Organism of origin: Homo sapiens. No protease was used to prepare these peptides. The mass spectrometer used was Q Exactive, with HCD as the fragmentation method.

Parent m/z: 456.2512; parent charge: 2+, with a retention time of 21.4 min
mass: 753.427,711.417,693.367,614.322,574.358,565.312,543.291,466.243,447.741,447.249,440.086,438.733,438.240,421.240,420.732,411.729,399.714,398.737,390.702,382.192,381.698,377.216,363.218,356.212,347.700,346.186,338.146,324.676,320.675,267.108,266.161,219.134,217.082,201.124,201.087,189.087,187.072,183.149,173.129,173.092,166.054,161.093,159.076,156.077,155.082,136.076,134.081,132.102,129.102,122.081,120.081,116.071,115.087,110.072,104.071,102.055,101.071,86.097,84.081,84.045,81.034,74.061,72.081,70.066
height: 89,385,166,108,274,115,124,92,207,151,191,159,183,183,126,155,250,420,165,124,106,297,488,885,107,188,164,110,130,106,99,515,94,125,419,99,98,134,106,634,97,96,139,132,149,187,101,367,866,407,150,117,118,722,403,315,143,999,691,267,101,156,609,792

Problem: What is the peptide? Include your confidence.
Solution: AEHKVQSL
Confidence: 99%

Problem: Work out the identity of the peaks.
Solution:
132.102 y1
219.134 y2
574.358 y5
711.417 y6
356.212 y6^2
420.732 y7^2
201.087 b2
338.146 b3
466.243 b4
565.312 b5
693.367 b6
390.702 b7^2
201.124 y2-H2O
347.700 y6-NH3^2
411.729 y7-H2O^2
381.698 b7-H2O^2
382.192 b7-NH3^2
173.092 a2
447.249 parent-H2O^2
447.741 parent-NH3^2
266.161 int(HK)
267.108 int(EH)
72.081 imm(V)
84.045 imm(E-H2O)
84.081 imm(K-NH3)
86.097 imm(L/I)
101.071 imm(Q)
102.055 imm(E)
110.072 imm(H)

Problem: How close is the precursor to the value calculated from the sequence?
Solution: Theory gives m/z 456.2509; the error is then +0.7 ppm.